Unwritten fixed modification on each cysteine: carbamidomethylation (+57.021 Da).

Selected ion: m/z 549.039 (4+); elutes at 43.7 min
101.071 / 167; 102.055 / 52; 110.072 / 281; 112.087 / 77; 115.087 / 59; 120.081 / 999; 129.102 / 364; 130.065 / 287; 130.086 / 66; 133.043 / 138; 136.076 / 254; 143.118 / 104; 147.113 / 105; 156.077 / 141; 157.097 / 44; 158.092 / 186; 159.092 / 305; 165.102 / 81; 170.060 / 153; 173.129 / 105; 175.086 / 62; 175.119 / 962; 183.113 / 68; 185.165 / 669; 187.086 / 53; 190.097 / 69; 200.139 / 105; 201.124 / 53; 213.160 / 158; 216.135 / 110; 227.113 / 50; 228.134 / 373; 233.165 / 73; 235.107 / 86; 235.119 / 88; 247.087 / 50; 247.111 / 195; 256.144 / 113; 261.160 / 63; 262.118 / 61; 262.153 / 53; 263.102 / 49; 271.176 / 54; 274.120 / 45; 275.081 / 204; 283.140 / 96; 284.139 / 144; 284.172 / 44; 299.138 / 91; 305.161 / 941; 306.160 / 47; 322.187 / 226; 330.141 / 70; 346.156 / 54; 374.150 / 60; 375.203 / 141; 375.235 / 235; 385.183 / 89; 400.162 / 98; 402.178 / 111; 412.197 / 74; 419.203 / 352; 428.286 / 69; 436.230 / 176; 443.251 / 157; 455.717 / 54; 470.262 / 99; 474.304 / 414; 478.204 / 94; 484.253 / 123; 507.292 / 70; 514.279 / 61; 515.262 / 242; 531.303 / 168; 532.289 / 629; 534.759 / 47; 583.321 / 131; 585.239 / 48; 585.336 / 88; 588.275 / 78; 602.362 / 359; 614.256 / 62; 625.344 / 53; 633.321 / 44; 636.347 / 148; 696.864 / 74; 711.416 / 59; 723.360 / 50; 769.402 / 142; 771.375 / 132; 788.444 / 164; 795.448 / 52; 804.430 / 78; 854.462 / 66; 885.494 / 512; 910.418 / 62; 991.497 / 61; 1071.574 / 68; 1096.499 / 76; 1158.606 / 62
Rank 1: IVGGCVSKPHSWPWQVSLR
Posterior probability: 99%
Modified residues: only the fixed ones; Chemical formula: C100H153N29O25S; Explained intensity: 35%; Backbone bonds with an ion: 11 of 18; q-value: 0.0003; Precursor neutral mass: 2192.127 Da; Residues the ladder does not order: I1-V2, G3-V6, S7-K8, P9-H10, S17-L18
Explained peaks: 175.12 = y1 | 185.17 = a2 | 885.49 = y7 | 474.30 = y4 | 602.36 = y5 | 159.09 = imm W | 110.07 = imm H | 375.24 = y3 | 275.08 = internal-GGC | 158.09 = y1-NH3 | 101.07 = imm Q | 788.44 = y6 | 213.16 = b2 | 443.25 = y7++ | 133.04 = imm C(cam) | 585.34 = y5-NH3 | 804.43 = y13++ | 112.09 = imm R-NH3 | 412.20 = internal-PWQ | 696.86 = y11++ | 1071.57 = y8 | 1158.61 = y9 | 374.15 = internal-VGGC | 271.18 = y2-NH3

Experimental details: Peptides were produced with trypsin as the protease. Source instrument: Q Exactive HF-X.